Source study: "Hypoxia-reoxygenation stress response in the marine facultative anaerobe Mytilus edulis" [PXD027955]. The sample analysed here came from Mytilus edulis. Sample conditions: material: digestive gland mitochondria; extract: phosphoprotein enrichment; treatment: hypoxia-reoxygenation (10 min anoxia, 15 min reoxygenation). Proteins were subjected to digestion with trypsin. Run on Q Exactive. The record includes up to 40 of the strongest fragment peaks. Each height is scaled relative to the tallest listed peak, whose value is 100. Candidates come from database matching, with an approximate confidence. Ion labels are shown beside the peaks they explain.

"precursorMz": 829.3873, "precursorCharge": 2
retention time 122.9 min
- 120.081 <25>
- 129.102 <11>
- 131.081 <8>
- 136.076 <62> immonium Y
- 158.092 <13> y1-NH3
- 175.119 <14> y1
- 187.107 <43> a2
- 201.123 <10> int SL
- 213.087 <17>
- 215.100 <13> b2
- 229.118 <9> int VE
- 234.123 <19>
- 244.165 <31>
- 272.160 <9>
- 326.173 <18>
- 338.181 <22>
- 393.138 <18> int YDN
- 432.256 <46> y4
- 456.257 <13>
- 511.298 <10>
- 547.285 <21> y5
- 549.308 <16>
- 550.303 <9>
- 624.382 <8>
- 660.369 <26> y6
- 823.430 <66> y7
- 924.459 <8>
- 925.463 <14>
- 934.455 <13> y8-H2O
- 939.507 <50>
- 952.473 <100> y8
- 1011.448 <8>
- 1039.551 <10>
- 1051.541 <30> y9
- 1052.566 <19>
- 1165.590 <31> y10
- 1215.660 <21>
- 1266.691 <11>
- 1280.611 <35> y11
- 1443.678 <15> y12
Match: DVYDNVEYLDSLGR
Confidence: firm
Not ruled out: none
Modified residues: none; Chemical formula: C72H108N18O27; Intensity explained: 61%; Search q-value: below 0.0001; Species: Mytilus edulis; Observed mass: 1656.760 Da; Stretches of unproven order: D1-V2, S11-G13